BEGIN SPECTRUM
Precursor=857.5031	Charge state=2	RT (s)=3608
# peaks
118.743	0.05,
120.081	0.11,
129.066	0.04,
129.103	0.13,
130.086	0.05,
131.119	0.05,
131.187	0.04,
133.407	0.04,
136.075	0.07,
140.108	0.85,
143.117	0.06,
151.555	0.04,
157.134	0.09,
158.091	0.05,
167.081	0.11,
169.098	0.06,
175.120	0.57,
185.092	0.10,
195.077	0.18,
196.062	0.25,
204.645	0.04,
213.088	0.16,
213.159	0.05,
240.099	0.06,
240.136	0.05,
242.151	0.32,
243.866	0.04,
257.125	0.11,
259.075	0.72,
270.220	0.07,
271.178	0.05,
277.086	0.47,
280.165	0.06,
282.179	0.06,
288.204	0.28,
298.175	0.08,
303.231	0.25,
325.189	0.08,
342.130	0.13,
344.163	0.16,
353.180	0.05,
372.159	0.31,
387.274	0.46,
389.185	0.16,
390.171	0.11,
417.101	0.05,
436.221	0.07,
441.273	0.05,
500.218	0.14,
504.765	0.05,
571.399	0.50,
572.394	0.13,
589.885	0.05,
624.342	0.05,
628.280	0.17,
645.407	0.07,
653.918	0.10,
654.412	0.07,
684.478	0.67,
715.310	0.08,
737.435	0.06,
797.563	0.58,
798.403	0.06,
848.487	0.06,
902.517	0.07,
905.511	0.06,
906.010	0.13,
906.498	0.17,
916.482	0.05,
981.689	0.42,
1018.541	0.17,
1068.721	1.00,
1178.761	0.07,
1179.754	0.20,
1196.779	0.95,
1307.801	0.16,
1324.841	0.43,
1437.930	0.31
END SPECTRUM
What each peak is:
175.12  y_1
288.20  y_2
387.27  y_3
571.40  y_4
684.48  y_5
797.56  y_6
981.69  y_7
1068.72  y_8
1196.78  y_9
1324.84  y_10
1437.93  y_11
277.09  b_2
390.17  b_3
158.09  y_1-NH3
271.18  y_2-NH3
1178.76  y_9-H2O
1179.75  y_9-NH3
589.89  y_9-H2O++
1307.80  y_10-NH3
653.92  y_10-H2O++
654.41  y_10-NH3++
213.09  b_2-CH4SO
259.08  b_2-H2O
372.16  b_3-H2O
500.22  b_4-H2O
628.28  b_5-H2O
715.31  b_6-H2O
213.16  internal VI
242.15  internal LQ
257.13  internal QQ
389.19  internal M[Oxidation]LQ
Assignment: EM[Oxidation]LQQSK[Propionyl]ILK[Propionyl]VIR
ID confidence: high
PTMs: oxidation on M2, propionylation on K7 and propionylation on K10; Formula: C76H136N20O22S; Monoisotopic mass: 1712.9859 Da; Mass error: +3.4 ppm; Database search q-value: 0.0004; Neutral mass: 1712.992 Da

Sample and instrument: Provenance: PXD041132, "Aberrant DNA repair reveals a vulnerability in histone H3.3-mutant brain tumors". The sample under study is from Homo sapiens. Sample details: strain: U2OS; material: cells (histone gel bands from total extract). enzyme=trypsin. These are HCD spectra acquired on Q Exactive HF.